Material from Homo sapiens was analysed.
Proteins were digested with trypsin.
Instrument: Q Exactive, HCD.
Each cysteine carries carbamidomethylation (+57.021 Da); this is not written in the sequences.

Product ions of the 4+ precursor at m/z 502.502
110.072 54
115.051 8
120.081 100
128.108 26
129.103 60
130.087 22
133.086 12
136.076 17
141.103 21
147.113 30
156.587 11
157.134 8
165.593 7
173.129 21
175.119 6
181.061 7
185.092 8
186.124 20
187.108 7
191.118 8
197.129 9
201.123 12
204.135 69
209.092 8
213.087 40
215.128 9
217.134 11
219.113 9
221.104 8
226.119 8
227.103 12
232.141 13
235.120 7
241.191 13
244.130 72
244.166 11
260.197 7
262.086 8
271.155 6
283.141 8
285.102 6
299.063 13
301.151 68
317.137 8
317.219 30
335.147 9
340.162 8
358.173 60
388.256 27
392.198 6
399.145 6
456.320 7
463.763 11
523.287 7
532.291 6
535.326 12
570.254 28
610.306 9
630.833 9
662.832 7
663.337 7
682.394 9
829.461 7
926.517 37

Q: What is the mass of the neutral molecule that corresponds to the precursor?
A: From (m/z − 1.00728) × 4 we get 2005.979 Da.

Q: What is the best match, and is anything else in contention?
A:
1. K[GG]DPDINM[Oxidation]HPFFFALGK	99%

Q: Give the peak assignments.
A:
immonium F: 120.08
y(2): 204.14
b(2): 358.17
y(1)-H2O: 129.10
immonium H: 110.07
int. DP: 213.09
y(8): 926.52
y(3): 317.22
y(1): 147.11
b(4): 570.25
y(4): 388.26
y(1)-NH3: 130.09
y(2)-H2O: 186.12
y(5): 535.33
y(8) 2+: 463.76
y(6): 682.39
int. PFFFA: 610.31
b(3)-H2O 2+: 219.11
y(11)-CH4SO 2+: 630.83
int. DP-CO: 185.09
b(2)-H2O: 340.16
int. NM[Oxidation]: 262.09
y(2)-NH3: 187.11
y(7): 829.46
int. HP: 235.12
y(11) 2+ isotope: 663.34
y(11) 2+: 662.83
y(9) 2+: 532.29
int. M[Oxidation]H: 285.10
int. PFF: 392.20
int. NM[Oxidation]H: 399.15